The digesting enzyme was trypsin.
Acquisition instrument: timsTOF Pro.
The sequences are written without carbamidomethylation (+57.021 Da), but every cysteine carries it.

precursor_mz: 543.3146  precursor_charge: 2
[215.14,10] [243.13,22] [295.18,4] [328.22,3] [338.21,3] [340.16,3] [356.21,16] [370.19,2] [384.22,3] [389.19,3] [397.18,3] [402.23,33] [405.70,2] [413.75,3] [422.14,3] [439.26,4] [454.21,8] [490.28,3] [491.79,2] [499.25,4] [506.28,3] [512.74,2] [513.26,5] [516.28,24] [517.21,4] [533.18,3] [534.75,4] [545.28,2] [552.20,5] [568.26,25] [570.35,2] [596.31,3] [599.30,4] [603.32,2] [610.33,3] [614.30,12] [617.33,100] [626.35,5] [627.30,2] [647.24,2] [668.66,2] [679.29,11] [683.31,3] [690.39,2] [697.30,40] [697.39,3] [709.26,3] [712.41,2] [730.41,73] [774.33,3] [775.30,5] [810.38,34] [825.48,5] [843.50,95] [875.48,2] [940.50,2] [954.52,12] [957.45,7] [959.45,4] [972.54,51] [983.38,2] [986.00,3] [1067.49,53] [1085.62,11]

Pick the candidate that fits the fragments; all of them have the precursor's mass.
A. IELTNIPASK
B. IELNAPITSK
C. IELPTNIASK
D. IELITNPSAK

D (IELITNPSAK). Series b and y, matched ions: 6 for A, 5 for B, 5 for C and 9 for D.

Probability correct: 99%
Peaks accounted for:
mz,ion
215.14,a(2)
243.13,b(2)
328.22,a(3)
338.21,b(3)-H2O
356.21,b(3)
384.22,y(4)-H2O
402.23,y(4)
499.25,y(5)-NH3
516.28,y(5)
570.35,b(5)
617.33,y(6)
712.41,y(7)-H2O
730.41,y(7)
825.48,y(8)-H2O
843.50,y(8)
954.52,y(9)-H2O
972.54,y(9)
1085.62,parent